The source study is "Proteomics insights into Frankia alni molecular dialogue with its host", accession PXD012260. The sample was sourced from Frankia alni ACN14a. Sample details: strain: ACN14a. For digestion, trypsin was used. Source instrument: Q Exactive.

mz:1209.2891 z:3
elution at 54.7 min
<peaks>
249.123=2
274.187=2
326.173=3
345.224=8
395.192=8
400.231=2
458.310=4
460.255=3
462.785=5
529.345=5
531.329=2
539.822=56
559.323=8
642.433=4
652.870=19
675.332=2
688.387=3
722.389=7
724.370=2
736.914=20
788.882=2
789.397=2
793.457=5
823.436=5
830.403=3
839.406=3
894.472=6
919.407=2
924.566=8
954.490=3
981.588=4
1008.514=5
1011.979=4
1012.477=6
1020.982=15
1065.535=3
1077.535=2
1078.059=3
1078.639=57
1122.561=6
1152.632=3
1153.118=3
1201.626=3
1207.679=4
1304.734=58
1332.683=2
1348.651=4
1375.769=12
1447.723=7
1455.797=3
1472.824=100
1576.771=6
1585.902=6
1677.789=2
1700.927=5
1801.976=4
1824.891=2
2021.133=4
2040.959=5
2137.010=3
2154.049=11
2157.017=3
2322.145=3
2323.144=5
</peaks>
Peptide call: PKAYVYTANGGPEVETFTDLPAPEPGPGQLAIAVR 99%
Elemental formula: C165H253N41O51
Monoisotopic mass: 3624.8464 Da
Matched intensity: 94%
Bonds covered: 27 of 34
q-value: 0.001
Measured neutral mass: 3624.845 Da
Residues whose order the peaks leave open: P1-Y4, P12-E13, P27-Q29, V34-R35
Assignments:
<peaks>
249.123=2 "internal TF"
274.187=2 "y2"
326.173=3 "internal PEV"
345.224=8 "y3"
395.192=8 "internal PAPE"
400.231=2 "?"
458.310=4 "y4"
460.255=3 "b4"
462.785=5 "y9++"
529.345=5 "y5"
531.329=2 "a5"
539.822=56 "y11++"
559.323=8 "b5"
642.433=4 "y6"
652.870=19 "y13++"
675.332=2 "?"
688.387=3 "y14++"
722.389=7 "b6"
724.370=2 "b14++"
736.914=20 "y15++"
788.882=2 "b15++"
789.397=2 "?"
793.457=5 "y16++"
823.436=5 "b7"
830.403=3 "b16-H2O++"
839.406=3 "b16++"
894.472=6 "b8"
919.407=2 "?"
924.566=8 "y9"
954.490=3 "?"
981.588=4 "y10"
1008.514=5 "b9"
1011.979=4 "b19-H2O++"
1012.477=6 "b19-NH3++"
1020.982=15 "b19++"
1065.535=3 "b10"
1077.535=2 "b20++"
1078.059=3 "?"
1078.639=57 "y11"
1122.561=6 "b11"
1152.632=3 "?"
1153.118=3 "?"
1201.626=3 "?"
1207.679=4 "y12"
1304.734=58 "y13"
1332.683=2 "?"
1348.651=4 "b13"
1375.769=12 "y14"
1447.723=7 "b14"
1455.797=3 "y15-NH3"
1472.824=100 "y15"
1576.771=6 "b15"
1585.902=6 "y16"
1677.789=2 "?"
1700.927=5 "y17"
1801.976=4 "y18"
1824.891=2 "b17"
2021.133=4 "?"
2040.959=5 "b19"
2137.010=3 "b20-NH3"
2154.049=11 "b20"
2157.017=3 "?"
2322.145=3 "b22"
2323.144=5 "b22 isotope"
</peaks>